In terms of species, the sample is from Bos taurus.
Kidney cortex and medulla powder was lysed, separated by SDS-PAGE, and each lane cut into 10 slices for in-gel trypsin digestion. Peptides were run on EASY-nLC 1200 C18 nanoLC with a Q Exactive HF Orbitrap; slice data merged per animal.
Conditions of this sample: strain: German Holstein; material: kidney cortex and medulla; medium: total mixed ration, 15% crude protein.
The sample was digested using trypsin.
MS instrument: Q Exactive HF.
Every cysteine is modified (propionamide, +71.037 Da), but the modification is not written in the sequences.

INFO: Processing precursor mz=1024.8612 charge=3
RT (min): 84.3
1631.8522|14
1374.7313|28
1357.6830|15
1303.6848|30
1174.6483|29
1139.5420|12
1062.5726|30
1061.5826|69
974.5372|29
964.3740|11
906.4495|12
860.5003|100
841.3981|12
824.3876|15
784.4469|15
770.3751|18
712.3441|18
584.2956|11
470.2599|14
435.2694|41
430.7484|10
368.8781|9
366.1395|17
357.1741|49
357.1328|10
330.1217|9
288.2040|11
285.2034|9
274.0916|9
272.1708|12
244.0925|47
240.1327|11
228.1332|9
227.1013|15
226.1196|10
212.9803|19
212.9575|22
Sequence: DQLLNWANTQGSIASVAELSNPQSIFLR
P(correct): 0.99
Mods: none
Precursor error: -1.9 ppm
Share of listed intensity explained: 66%
Bonds covered: 14 of 27
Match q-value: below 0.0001
Protein match: Endoglin (ENG, A0AAF6DM78)
Position in protein: 141-168
Taxon: Bos taurus
Neutral mass: 3071.562 Da
Residues whose order the peaks leave open: D1-Q2, A7-I13, A14-V16, P22-I25, L27-R28
Interpreted peaks:
y2 +LR	288.20
y3 +F	435.27
y7	860.50
y7++	430.75
y8 +N	974.54
y9 +S	1061.58
y10 +L	1174.65
y11 +E	1303.68
y12 +A	1374.73
y15 +ASV	1631.85
b2 +DQ	244.09
b3 +L	357.17
b4 +L	470.26
b5 +N	584.30
b6 +W	770.38
b7-NH3	824.39
int PQ	226.12
int LN	228.13